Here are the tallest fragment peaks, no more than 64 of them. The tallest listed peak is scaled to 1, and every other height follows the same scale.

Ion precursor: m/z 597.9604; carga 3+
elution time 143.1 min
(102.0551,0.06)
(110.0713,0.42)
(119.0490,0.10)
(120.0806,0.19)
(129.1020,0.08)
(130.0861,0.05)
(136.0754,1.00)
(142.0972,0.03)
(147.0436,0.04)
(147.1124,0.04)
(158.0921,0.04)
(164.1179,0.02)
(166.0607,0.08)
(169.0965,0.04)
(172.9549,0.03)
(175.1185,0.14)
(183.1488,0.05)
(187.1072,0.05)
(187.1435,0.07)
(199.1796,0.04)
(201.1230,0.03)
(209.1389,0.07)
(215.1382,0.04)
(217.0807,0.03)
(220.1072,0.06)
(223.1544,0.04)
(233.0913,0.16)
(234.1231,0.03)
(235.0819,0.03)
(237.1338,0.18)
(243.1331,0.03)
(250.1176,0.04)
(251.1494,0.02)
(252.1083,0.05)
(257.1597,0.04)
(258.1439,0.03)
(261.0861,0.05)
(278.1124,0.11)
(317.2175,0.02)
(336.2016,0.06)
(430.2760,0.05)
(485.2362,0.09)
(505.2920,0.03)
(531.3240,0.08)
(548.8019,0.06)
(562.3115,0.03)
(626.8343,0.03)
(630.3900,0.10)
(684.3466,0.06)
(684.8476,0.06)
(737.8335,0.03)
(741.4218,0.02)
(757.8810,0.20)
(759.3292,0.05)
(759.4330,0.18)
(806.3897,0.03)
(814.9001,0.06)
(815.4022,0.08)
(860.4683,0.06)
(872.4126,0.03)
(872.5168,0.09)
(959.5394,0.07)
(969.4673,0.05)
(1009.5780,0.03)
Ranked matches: {"YNFDENHIEVTGVVR": 0.99}
PTMs: none; Elemental formula: C79H118N22O26; Precursor mass error: +0.3 ppm; Matched intensity: 66%; Bond coverage: 12 of 14; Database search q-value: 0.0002; Source protein: Bm9218 (Bm9218, A0A0K0JYI2); Location: 66-80; Residues the ladder does not order: G12-V14
Explained peaks:
(102.0551,0.06) E immonium
(110.0713,0.42) H immonium
(119.0490,0.10) ?
(120.0806,0.19) F immonium
(129.1020,0.08) ?
(130.0861,0.05) ?
(136.0754,1.00) Y immonium
(142.0972,0.03) ?
(147.0436,0.04) ?
(147.1124,0.04) ?
(158.0921,0.04) y1-17
(164.1179,0.02) ?
(166.0607,0.08) ?
(169.0965,0.04) ?
(172.9549,0.03) ?
(175.1185,0.14) y1
(183.1488,0.05) ?
(187.1072,0.05) ?
(187.1435,0.07) ?
(199.1796,0.04) ?
(201.1230,0.03) internal-VT
(209.1389,0.07) ?
(215.1382,0.04) internal-IE-28
(217.0807,0.03) ?
(220.1072,0.06) ?
(223.1544,0.04) internal-HI-28
(233.0913,0.16) ?
(234.1231,0.03) ?
(235.0819,0.03) ?
(237.1338,0.18) ?
(243.1331,0.03) internal-IE
(250.1176,0.04) a2
(251.1494,0.02) internal-HI
(252.1083,0.05) internal-NH
(257.1597,0.04) y2-17
(258.1439,0.03) internal-VTG
(261.0861,0.05) b2-17
(278.1124,0.11) b2
(317.2175,0.02) ?
(336.2016,0.06) ?
(430.2760,0.05) y4
(485.2362,0.09) ?
(505.2920,0.03) y9^2
(531.3240,0.08) y5
(548.8019,0.06) ?
(562.3115,0.03) y10^2
(626.8343,0.03) y11^2
(630.3900,0.10) y6
(684.3466,0.06) y12^2
(684.8476,0.06) y12^2 M+1
(737.8335,0.03) ?
(741.4218,0.02) y7-18
(757.8810,0.20) y13^2
(759.3292,0.05) ?
(759.4330,0.18) y7
(806.3897,0.03) y14-17^2
(814.9001,0.06) y14^2
(815.4022,0.08) y14^2 M+1
(860.4683,0.06) ?
(872.4126,0.03) ?
(872.5168,0.09) y8
(959.5394,0.07) ?
(969.4673,0.05) ?
(1009.5780,0.03) y9

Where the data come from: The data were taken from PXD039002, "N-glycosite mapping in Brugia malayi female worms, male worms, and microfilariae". Species of origin: Brugia malayi. Conditions of this sample: material: whole worms; time: adult male; treatment: PNGase F deglycosylation in 18O water; extract: total tryptic peptides (no enrichment). Proteolysis: trypsin. Source instrument: Q Exactive.